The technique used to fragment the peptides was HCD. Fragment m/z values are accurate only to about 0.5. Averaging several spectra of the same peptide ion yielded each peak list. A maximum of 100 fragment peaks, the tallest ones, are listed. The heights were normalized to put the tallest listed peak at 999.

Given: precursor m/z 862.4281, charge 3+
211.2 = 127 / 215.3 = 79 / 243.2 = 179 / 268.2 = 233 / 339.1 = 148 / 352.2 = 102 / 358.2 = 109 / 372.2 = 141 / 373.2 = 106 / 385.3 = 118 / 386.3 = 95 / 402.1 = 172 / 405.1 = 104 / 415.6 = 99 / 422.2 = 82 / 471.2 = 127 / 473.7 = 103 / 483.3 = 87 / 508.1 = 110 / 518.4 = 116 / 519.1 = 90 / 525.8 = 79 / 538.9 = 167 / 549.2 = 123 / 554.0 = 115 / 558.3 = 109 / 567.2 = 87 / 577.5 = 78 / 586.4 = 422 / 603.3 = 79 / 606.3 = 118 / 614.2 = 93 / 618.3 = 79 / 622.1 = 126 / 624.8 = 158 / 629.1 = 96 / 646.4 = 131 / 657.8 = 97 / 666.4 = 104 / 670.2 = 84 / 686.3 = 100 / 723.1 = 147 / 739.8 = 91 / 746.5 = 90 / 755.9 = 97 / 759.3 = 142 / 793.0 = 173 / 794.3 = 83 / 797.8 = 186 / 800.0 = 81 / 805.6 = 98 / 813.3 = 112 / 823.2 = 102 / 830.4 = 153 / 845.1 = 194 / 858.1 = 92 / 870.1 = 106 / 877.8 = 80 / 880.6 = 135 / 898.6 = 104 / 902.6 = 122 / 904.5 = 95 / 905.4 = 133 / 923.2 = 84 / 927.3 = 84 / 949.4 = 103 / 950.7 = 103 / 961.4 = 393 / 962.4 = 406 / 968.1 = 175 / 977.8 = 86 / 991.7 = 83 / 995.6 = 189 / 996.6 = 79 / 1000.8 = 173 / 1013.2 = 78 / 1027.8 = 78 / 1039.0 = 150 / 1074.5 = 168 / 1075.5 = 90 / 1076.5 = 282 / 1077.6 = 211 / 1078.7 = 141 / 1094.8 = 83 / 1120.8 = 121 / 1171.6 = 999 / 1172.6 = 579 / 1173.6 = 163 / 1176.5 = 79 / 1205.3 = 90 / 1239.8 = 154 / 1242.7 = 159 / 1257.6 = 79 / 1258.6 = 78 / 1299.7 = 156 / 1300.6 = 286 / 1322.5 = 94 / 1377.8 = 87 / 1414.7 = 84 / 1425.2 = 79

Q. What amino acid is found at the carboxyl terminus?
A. That is arginine (R).

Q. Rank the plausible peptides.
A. LEEVGC[+57.0215]AAVM[+15.9949]PLGAPIGSNQGLETR - 99%

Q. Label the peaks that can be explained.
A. {"y11": 1171.6, "y11 iso1": 1172.6, "y11(2+)": 586.4, "y9": 961.4, "b10": 1076.5, "b10 iso1": 1077.6, "b2": 243.2, "y10": 1074.5, "y12": 1242.7, "y13": 1299.7, "b8": 830.4, "b7": 759.3, "b3": 372.2, "y12(2+)": 622.1, "y4": 518.4, "y5-17": 558.3, "y3": 405.1, "y6(2+)": 352.2, "y8": 904.5, "y10 iso1": 1075.5, "b14": 1414.7, "a2": 215.3}

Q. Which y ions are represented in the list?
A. y3, y4, y6, y8, y9, y10, y11, y12 and y13.